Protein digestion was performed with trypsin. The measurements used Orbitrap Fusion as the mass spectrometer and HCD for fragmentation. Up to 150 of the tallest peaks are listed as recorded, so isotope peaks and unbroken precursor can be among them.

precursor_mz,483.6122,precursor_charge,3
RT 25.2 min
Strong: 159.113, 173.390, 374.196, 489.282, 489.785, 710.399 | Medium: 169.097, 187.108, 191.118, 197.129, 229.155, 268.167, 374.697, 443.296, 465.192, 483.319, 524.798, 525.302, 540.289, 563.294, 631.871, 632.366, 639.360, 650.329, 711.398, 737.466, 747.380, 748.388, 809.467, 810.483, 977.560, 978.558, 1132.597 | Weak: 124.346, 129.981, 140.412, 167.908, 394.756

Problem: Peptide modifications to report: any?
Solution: None.

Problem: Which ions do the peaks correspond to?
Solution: 540.289 = y_5+; 639.360 = y_6+ +V; 710.399 = y_7+ +A; 809.467 = y_8+ +V; 977.560 = y_10+ +PA; 489.282 = y_10++; 524.798 = y_11++ +A; 631.871 = y_13++ +LT; 187.108 = b_2+ +SV; 810.483 = b_9+; 1132.597 = y_12-NH3+; 169.097 = b_2-H2O+; 159.113 = a_2+; 268.167 = internal PAV; 489.785 = y_10++ 13C; 525.302 = y_11++ 13C; 632.366 = y_13++ 13C; 711.398 = y_7+ 13C; 978.558 = y_10+ 13C

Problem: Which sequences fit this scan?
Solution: SVLTAPAVAVGQAHK, probability 99%

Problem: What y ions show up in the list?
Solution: y5, y6, y7, y8, y10, y11 and y13.

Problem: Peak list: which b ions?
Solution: b2 and b9.